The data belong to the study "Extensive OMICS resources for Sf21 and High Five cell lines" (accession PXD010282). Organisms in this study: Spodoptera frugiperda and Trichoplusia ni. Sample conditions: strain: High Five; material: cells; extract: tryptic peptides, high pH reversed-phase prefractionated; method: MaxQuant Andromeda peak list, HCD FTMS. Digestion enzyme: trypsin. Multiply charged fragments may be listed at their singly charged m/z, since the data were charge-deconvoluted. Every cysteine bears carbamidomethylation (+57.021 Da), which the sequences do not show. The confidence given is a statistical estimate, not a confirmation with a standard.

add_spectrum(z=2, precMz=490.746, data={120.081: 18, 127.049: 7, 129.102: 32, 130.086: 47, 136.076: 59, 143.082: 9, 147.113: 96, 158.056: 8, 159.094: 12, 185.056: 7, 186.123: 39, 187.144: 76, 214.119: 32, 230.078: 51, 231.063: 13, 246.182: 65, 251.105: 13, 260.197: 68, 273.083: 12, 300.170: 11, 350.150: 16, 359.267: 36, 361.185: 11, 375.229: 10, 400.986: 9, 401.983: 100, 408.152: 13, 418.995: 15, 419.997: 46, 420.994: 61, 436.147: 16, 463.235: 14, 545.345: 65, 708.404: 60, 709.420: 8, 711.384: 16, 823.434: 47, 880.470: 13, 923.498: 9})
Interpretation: (carb)-GGDYWLVK - 90%
Molecular formula: C46H65N11O13 | Backbone bonds with an ion: 6 of 7 | Observed mass: 979.477 Da | Residues whose order the peaks leave open: G1-G2
Peak assignments: 147.11 y1, 246.18 y2, 545.35 y4, 708.40 y5, 136.08 Imm-Y, 823.43 y6, 130.09 y1-NH3, 359.27 y3, 129.10 y1-H2O, 436.15 b4, 350.15 internal-YW, 463.24 internal-YWL, 408.15 a4, 273.08 b3, 159.09 Imm-W, 300.17 internal-WL, 158.06 b2